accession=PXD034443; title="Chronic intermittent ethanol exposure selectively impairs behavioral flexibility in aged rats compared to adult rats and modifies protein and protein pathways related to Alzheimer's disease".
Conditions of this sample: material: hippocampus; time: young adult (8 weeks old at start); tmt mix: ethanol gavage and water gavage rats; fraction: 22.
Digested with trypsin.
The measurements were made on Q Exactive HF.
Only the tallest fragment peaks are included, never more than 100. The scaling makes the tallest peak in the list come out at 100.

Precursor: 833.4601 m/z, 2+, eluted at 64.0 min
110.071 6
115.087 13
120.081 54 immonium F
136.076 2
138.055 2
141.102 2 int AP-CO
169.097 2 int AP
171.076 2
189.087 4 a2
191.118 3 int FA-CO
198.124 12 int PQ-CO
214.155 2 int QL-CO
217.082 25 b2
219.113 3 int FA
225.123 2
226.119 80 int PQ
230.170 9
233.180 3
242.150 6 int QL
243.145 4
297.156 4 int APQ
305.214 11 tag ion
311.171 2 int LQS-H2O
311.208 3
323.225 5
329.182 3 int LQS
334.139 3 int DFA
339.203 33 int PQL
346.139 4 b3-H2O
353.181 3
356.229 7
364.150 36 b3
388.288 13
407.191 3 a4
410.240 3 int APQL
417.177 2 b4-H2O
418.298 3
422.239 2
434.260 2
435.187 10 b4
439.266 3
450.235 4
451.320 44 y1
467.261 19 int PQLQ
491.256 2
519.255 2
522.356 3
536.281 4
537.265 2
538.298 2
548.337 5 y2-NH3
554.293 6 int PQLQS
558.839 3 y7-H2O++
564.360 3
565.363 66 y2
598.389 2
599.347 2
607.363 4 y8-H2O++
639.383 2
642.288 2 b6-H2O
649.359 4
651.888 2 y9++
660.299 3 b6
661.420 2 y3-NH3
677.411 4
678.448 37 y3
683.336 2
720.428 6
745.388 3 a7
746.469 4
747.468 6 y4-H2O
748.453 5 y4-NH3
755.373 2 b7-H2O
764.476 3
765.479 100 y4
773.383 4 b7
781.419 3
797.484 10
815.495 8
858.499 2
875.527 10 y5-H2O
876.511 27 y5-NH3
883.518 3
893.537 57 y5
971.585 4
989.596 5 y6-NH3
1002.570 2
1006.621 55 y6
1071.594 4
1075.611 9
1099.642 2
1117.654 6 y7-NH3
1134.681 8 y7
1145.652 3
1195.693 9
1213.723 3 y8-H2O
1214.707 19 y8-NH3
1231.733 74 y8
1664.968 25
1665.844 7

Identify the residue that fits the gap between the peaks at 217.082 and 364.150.
With a residue mass of 147.068, phenylalanine (F) matches the gap of 147.068.

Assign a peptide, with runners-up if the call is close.
1. TDFAPQLQSLNK[+304.2071]: very high, 99%

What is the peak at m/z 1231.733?
For m/z 1231.733, the assignment is y8: the last 8 residues (PQLQSLNK), charge 1+.